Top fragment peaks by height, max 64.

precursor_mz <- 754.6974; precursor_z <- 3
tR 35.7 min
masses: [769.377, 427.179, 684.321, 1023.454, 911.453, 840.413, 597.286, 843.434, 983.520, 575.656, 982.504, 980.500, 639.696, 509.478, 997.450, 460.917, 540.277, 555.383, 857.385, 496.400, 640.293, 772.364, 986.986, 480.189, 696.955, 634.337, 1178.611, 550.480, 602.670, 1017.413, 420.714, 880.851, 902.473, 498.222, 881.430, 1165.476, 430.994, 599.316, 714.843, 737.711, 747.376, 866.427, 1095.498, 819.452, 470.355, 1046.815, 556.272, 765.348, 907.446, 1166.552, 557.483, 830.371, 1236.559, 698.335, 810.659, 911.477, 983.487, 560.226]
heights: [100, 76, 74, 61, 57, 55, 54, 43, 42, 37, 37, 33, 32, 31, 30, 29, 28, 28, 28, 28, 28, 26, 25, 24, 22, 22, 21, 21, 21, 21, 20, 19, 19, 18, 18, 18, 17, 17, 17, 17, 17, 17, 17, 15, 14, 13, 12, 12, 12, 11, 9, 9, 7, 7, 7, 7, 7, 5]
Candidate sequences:
#1 AAAAEAAAAAAAAPAVEEAPAEEAPA 90%
Mods: none
Calculated mass: 2261.0812 Da
Precursor mass error: -4.8 ppm
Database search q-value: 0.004
From protein: Small ribosomal subunit protein bS16 (rpsP, B8GVS9)
Protein positions: 129-154
Observed mass: 2261.070 Da
Termini: one end was not made by the enzyme
Residues the ladder does not order: A1-A7, P14-A19, P20-A26
Peak identities:
427.179 → int(EEAP)
498.222 → y5-H2O
556.272 → b7
597.286 → int(PAVEEA)
684.321 → y7
698.335 → b9
769.377 → b10
840.413 → b11
911.453 → b12
982.504 → b13

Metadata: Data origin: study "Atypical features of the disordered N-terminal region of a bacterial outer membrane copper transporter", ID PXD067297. Organism: Caulobacter vibrioides NA1000. Experimental condition: strain: NA1000; medium: PYE. Digestion protease: trypsin. The instrument used was timsTOF Pro.